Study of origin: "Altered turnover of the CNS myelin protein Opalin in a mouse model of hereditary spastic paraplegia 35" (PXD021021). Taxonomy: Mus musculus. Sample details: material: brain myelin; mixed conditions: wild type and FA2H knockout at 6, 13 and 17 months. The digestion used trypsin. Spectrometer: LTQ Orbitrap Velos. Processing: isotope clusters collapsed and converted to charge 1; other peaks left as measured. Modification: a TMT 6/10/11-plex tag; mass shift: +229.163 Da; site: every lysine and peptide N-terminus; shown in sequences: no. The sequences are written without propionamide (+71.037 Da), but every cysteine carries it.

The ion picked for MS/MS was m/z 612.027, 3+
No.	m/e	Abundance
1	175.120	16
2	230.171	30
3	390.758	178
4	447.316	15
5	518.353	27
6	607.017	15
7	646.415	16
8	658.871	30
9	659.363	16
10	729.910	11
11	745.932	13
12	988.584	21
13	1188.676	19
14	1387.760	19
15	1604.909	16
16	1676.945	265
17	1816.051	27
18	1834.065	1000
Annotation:
| m/z | ion |
|---|---|
| 447.316 | y2 +AK |
| 518.353 | y3 +A |
| 646.415 | y4 +Q |
| 745.932 | y10 2+ |
| 988.584 | b5 |
| 1188.676 | b7 +AE |
| 658.871 | b8 2+ +Q |
| 1387.760 | b9 +A |
| 729.910 | b10 2+ +A |
| 230.171 | cleaved tag |
Best hit: NTKGEAEQAAK
Certainty: fairly confident, 90%
Modified residues: only the fixed ones
Explained intensity: 12%
Cleavages seen: 6 of 10
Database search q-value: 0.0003
Protein match: Interleukin-1 receptor accessory protein (Il1rap, Q61730)
Location: 336-346
Taxon: Mus musculus
Precursor neutral mass: 1833.059 Da
Stretches of unproven order: T2-E5, A6-E7